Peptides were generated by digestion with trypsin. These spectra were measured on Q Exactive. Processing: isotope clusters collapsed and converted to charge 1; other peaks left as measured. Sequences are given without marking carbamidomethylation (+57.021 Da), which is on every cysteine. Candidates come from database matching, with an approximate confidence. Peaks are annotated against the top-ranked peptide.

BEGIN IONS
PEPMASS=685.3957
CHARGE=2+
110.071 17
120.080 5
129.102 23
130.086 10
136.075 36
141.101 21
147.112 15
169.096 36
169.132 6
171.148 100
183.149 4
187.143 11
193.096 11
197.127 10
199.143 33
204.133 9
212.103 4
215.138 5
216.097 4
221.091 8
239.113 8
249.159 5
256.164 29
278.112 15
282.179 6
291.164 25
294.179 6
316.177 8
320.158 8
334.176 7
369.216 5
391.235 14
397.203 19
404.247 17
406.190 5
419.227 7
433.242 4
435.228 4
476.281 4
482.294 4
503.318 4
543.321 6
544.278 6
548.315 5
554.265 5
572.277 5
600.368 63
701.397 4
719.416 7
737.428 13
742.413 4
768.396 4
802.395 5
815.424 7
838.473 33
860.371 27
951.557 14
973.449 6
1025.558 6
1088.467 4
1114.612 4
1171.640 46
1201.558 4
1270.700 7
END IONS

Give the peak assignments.
147.112 y(1) +K, 204.133 y(2) +G, 291.164 y(3) +S, 404.247 y(4) +L, 503.318 y(5) +V, 600.368 y(6) +P, 737.428 y(7) +H, 369.216 y(7) 2+, 838.473 y(8) +T, 951.557 y(9) +I, 476.281 y(9) 2+, 1114.612 y(10) +Y, 1171.640 y(11) +G, 1270.700 y(12) +V, 199.143 b(2) +VV, 256.164 b(3) +G, 419.227 b(4) +Y, 129.102 y(1)-H2O, 130.086 y(1)-NH3, 719.416 y(7)-H2O, 171.148 a(2), 391.235 a(4), 169.132 int. PV-CO, 187.143 int. IT-CO, 193.096 int. GY-CO, 197.127 int. PV, 215.138 int. IT, 221.091 int. GY, 239.113 int. TH, 320.158 int. VGY, 334.176 int. GYI, 433.242 int. VGYI, 110.071 imm. H, 136.075 imm. Y

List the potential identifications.
VVGYITHPVLSGK
Posterior probability: 99%

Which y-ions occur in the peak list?
y1, y2, y3, y4, y5, y6, y7, y8, y9, y10, y11 and y12.

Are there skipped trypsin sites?
It has none.

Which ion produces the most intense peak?
m/z 171.148: a(2), the first 2 residues (VV), charge 1+, minus CO.

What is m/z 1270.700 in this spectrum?
The peak at m/z 1270.700 is y(12): the last 12 residues (VGYITHPVLSGK), charge 1+.